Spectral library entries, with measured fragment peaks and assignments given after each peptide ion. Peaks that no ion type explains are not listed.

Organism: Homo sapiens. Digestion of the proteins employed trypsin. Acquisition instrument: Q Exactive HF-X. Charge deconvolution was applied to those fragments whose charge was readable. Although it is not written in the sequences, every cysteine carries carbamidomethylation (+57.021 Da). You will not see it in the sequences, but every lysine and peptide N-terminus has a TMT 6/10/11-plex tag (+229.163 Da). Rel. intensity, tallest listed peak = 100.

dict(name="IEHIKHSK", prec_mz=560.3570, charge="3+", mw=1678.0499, masses=[110.0715, 230.1708, 315.2600, 343.2551, 376.2765, 463.3088, 472.2979, 581.3617, 600.3682, 609.3570, 722.4408, 1070.7103, 1079.6996, 1189.7657], heights=[9, 100, 14, 18, 14, 31, 29, 8, 31, 26, 12, 17, 13, 7], label=["immonium H", "intact tag", "a1", "b1", "y1", "y2", "b2", "a3", "y3", "b3", "b4", "y5", "b5", "y6-H2O"])
Assignment confidence: high, 99%

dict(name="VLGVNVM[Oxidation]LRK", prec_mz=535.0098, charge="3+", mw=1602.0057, masses=[230.1710, 301.2445, 329.2396, 376.2767, 442.3238, 499.3459, 515.3527, 598.4141, 628.4362, 645.4628, 712.4573, 1097.7030, 1210.7867, 1603.0181], heights=[100, 16, 22, 35, 10, 26, 9, 21, 13, 8, 33, 16, 37, 37], label=["intact tag", "a1", "b1", "y1", "b2", "b3", "y2-NH3", "b4", "y3-NH3", "y3", "b5", "y8-CH4SO", "y9-CH4SO", "p"])
Assignment confidence: high, 99%

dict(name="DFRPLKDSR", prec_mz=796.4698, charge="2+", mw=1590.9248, masses=[112.0870, 175.1192, 230.1707, 262.1517, 345.1977, 648.3671, 683.4302, 927.5529, 944.5750, 1229.7308], heights=[3, 11, 15, 100, 11, 5, 3, 3, 6, 9], label=["immonium R-NH3", "y1", "intact tag", "y2", "b1", "b3", "internal PLKD", "y6-NH3", "y6", "y8-H2O"])
Assignment confidence: high, 99%

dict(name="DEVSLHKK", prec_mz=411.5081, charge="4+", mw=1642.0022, masses=[110.0715, 230.1708, 345.1979, 376.2765, 446.2458, 474.2408, 545.3143, 573.3096, 632.3470, 642.3311, 660.3416, 733.5350, 745.4314, 773.4254, 870.5945, 983.6783, 1052.7010, 1070.7108], heights=[100, 54, 26, 28, 17, 59, 7, 24, 7, 15, 27, 49, 4, 5, 81, 15, 4, 19], label=["immonium H", "intact tag", "b1", "y1", "a2", "b2", "a3", "b3", "a4", "b4-H2O", "b4", "y2", "a5", "b5", "y3", "y4", "y5-H2O", "y5"])
Assignment confidence: high, 99%